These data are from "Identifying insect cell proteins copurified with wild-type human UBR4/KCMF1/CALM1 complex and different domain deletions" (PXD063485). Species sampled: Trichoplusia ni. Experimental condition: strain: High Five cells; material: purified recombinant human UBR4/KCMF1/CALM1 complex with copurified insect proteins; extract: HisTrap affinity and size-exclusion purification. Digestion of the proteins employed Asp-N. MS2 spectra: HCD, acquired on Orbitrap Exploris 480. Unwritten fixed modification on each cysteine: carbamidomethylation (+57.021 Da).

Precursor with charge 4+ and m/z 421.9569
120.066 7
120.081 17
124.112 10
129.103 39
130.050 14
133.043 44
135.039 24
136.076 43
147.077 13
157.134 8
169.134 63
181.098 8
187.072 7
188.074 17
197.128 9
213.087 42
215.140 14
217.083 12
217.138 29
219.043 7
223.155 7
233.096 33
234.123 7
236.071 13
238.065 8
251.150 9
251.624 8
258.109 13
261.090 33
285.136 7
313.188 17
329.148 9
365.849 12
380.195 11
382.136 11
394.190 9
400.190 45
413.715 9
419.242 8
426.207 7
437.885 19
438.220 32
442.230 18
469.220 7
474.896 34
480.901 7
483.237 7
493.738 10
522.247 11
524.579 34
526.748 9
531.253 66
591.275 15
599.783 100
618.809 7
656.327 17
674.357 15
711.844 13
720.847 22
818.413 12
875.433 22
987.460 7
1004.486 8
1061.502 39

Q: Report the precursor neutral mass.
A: The neutral mass is 1683.798 Da, from (m/z − 1.00728) × 4.

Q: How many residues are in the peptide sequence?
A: The peptide is 17 residues long.

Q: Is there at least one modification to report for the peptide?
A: The answer is no.

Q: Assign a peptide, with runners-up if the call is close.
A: LMELHGEGGSGKRGEAG 99%

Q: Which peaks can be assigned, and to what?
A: 147.08 is y2, 674.36 is y7, 818.41 is y9, 875.43 is y10, 438.22 is y10^2, 1004.49 is y11, 1061.50 is y12, 531.25 is y12^2, 599.78 is y13^2, 400.19 is y13^3, 656.33 is y14^2, 437.89 is y14^3, 720.85 is y15^2, 480.90 is y15^3, 524.58 is y16^3, 258.11 is y3-H2O, 987.46 is y11-NH3, 493.74 is y11-H2O^2, 522.25 is y12-H2O^2, 591.28 is y13-NH3^2, 711.84 is y15-H2O^2, 217.14 is a2, 187.07 is internal GE, 223.16 is internal LH-CO, 233.10 is internal ME-CO, 251.15 is internal LH, 261.09 is internal ME, 380.20 is internal ELH

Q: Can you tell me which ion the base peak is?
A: m/z 599.783 is assigned as y13^2, that is, the last 13 residues (HGEGGSGKRGEAG), charge 2+.

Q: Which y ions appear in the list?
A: y2, y7, y9, y10, y11, y12, y13, y14, y15 and y16.

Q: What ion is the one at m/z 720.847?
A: m/z 720.847 = y15^2; the last 15 residues (ELHGEGGSGKRGEAG), charge 2+.

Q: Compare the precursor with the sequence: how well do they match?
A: The deviation from the calculated m/z of 421.9572 is -0.8 ppm.